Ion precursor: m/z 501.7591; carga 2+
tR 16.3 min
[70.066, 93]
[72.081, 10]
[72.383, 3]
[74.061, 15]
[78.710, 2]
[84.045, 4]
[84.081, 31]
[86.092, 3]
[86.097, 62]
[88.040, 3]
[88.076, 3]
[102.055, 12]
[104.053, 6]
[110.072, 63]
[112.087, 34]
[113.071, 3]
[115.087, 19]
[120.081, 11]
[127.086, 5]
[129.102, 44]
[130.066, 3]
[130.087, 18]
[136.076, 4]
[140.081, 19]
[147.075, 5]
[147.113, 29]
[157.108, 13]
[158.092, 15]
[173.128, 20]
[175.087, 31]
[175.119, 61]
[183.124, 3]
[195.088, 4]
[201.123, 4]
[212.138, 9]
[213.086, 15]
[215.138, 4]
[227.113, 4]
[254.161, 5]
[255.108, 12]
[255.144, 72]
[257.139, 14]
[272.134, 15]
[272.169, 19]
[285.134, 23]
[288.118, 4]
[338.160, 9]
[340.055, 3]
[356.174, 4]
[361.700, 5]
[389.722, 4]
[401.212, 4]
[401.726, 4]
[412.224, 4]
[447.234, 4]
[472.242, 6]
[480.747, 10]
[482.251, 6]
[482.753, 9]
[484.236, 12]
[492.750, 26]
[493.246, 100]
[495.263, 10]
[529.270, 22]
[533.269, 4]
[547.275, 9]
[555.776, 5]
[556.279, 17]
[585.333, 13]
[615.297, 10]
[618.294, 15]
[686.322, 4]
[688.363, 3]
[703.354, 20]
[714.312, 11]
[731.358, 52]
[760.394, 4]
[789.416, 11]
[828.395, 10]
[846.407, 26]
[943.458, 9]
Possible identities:
1. RDLSGW[Oxidation]PR [0.90]
Chemical formula: C43H67N15O13
Mass error: -0.6 ppm
Backbone bonds with an ion: 6 of 7
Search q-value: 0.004
Peak assignments: 493.246 is precursor-17^2, 70.066 is immonium P, 255.144 is y2-17, 86.097 is immonium L/I, 175.119 is y1, 112.087 is immonium R-17, 846.407 is y7, 492.750 is precursor-18^2, 529.270 is b5, 173.128 is internal-LS-28, 272.169 is y2, 272.134 is b2, 618.294 is y5, 158.092 is y1-17, 157.108 is y1-18, 255.108 is b2-17, 714.312 is b6-17, 828.395 is b7, 254.161 is y2-18, 201.123 is internal-LS, 88.040 is immonium D

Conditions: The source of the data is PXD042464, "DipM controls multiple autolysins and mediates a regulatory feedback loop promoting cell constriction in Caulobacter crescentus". Sample from Caulobacter vibrioides. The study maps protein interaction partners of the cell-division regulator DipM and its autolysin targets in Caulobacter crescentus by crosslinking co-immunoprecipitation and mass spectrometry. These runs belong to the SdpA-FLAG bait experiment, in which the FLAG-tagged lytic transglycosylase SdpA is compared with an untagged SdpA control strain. Sample details: strain: NA1000 derivative; material: cells; extract: anti-FLAG co-immunoprecipitation after formaldehyde crosslinking. Protein cleavage by trypsin. The spectra come from Q Exactive Plus, and fragmentation was by HCD.